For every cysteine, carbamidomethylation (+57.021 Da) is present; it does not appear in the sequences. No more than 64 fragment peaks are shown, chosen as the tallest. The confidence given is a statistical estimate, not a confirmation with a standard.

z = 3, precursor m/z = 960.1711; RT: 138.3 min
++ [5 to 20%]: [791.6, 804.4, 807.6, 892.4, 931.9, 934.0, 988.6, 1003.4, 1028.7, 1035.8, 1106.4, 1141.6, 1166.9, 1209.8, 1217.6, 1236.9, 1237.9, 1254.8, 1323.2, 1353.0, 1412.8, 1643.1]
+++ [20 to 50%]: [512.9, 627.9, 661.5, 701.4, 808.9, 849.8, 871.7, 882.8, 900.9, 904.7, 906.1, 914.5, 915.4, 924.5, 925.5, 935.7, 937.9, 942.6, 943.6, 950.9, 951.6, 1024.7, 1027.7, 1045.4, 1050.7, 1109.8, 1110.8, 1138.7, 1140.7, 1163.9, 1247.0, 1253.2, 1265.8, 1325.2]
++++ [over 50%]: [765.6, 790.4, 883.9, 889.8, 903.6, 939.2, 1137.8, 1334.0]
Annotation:
661.5	y6
790.4	y7 +E
903.6	y8 +L
1050.7	y9 +F
1265.8	y11 +QS
1412.8	y12 +F
1163.9	y20²⁺
1334.0	y23²⁺ +PKD
889.8	y23³⁺
1024.7	b9
512.9	b9²⁺
1236.9	b11 +LV
807.6	b14²⁺ +TEF
915.4	b16²⁺ +QS
988.6	b17²⁺ +F
1045.4	b18²⁺ +L
1109.8	b19²⁺ +E
1166.9	b20²⁺ +N
1353.0	b24²⁺
935.7	b8-H2O
906.1	b16-H2O²⁺
871.7	y15²⁺ or b15²⁺
1137.8	b10 or y10
791.6	y7 M+1
904.7	y8 M+1
Assignment: IVPKDERDALVTEFQSFLENTATVR
Reliability: 50%
Next best: LVPKDERDALVTEFQSFLENTATVR - 50%

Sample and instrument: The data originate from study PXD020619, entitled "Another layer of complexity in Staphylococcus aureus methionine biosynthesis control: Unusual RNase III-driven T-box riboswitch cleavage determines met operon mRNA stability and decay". Sampled organism(s): Staphylococcus aureus subsp. aureus str. Newman. Recorded for this sample: strain: Newman; material: cells; medium: chemically defined medium without methionine; treatment: methionine addition after methionine deprivation; dose: 10 mM methionine; time: 60 min after methionine addition; method: Orbitrap Elite, label-free. The proteins underwent trypsin digestion. Fragmentation: CID. Fragment masses are of low resolution, good to about 0.5 m/z.